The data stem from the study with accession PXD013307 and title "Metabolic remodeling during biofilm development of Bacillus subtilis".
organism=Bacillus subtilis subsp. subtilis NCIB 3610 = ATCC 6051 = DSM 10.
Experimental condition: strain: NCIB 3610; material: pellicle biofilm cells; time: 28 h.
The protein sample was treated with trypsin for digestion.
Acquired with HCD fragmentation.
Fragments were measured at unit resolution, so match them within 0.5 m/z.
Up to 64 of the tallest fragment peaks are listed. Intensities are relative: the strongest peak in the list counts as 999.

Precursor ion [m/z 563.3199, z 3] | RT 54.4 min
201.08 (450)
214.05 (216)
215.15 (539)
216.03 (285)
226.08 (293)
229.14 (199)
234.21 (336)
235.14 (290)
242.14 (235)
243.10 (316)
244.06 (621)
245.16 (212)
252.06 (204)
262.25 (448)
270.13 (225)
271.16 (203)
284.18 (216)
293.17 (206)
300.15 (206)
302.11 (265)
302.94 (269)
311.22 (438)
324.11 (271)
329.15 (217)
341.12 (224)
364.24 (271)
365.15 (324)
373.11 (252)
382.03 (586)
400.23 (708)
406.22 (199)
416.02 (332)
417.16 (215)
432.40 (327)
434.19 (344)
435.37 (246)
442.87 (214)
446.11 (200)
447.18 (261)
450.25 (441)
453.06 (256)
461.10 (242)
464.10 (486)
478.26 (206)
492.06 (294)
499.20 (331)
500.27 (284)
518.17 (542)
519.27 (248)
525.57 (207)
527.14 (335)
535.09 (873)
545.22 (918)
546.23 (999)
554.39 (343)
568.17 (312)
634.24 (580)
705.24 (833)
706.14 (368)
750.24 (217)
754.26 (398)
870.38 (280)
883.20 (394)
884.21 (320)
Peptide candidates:
- TVVNLTGNALAAVVMSK (confidence 0.99)
Modified residues: none | Molecular formula: C73H130N20O23S | Precursor mass error: +2.4 ppm | Explained intensity: 23% | Bond coverage: 9 of 16 | Neutral mass: 1686.938 Da | Residues the ladder does not order: T1-V2, N4-L5, T6-N8, A12-V13, M15-K17
Labelled peaks: 201.08 [b2+], 300.15 [b3+], 365.15 [y3+], 400.23 [b8++], 446.11 [y4-H2O+], 464.10 [y4+], 527.14 [b5+], 554.39 [b12-H2O++], 634.24 [y6+], 705.24 [y7+], 706.14 [y7+ M+1], 870.38 [b9+]